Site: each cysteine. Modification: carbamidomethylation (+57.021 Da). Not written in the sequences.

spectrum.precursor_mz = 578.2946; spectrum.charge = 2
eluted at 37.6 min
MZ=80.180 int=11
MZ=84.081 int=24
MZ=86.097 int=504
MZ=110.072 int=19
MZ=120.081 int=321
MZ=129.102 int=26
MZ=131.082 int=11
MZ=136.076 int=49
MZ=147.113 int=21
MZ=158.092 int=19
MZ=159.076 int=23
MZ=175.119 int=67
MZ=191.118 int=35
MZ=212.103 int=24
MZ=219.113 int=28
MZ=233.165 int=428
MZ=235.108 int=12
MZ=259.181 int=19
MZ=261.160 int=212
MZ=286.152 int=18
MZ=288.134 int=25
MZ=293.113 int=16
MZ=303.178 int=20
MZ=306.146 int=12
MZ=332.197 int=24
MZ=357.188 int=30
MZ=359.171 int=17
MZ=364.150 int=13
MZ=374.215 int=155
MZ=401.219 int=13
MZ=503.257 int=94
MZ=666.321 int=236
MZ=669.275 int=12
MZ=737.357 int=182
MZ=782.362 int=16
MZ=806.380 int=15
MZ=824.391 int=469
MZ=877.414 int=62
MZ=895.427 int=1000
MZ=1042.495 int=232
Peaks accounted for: 175.119: y1 +R, 303.178: y3 +GA, 374.215: y4 +A, 503.257: y5 +E, 666.321: y6 +Y, 737.357: y7 +A, 824.391: y8 +S, 895.427: y9 +A, 1042.495: y10 +F, 261.160: b2 +IF, 332.197: b3 +A, 158.092: y1-17, 286.152: y3-17, 357.188: y4-17, 806.380: y8-18, 877.414: y9-18, 401.219: b4-18, 233.165: a2, 131.082: int AS-28, 159.076: int AS, 191.118: int FA-28, 219.113: int FA, 235.108: int AY, 288.134: int FAS-18, 293.113: int YE, 306.146: int FAS, 364.150: int AYE, 86.097: immonium L/I, 120.081: immonium F, 136.076: immonium Y
Possible identities:
1) IFASAYEAGAR [99%]
Explained intensity: 96% | Backbone bonds with an ion: 9 of 10 | Protein: P-II family nitrogen regulator (TPHV1_70038, A0A0B7H1R9) | Position in protein: 20-30 | Residues the ladder does not order: G9-A10

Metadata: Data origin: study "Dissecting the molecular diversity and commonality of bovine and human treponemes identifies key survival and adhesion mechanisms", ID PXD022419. Sample details: organism: Treponema phagedenis; material: cell pellet. Enzymatic digestion was performed using trypsin. Spectra from Q Exactive.